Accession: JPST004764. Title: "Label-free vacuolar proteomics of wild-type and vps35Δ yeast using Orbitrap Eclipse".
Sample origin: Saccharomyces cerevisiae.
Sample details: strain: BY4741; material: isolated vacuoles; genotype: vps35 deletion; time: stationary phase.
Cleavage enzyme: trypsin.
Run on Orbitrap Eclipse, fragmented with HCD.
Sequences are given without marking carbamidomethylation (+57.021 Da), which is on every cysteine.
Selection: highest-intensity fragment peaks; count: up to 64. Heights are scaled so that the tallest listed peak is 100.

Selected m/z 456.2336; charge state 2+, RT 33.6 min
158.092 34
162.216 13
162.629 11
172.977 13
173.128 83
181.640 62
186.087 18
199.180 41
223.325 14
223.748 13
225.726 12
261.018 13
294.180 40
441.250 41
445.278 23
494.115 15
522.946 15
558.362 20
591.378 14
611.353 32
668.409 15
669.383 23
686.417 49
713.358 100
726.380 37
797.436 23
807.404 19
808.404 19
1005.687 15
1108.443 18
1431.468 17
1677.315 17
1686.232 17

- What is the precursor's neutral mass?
  M = (m/z − 1.00728) × 2 = 910.453 Da.

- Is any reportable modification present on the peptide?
  No modification to report.

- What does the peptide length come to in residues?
  The peptide is 8 residues long.

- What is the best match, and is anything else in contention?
  NADGIFFK
P(correct): 0.98
Alternatives: none found

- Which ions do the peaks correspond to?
  a2: 158.092
b2: 186.087
y2: 294.180
y3: 441.250
y5: 611.353
y6: 726.380

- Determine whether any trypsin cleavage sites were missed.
  Count: 0.

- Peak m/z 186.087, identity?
  m/z 186.087 is due to b2, that is, the first 2 residues (NA), charge 1+.

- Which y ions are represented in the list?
  y2, y3, y5 and y6.

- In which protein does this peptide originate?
  Phosphatidylinositol-3-phosphatase SAC1 (SAC1, P32368), residues 10 to 17.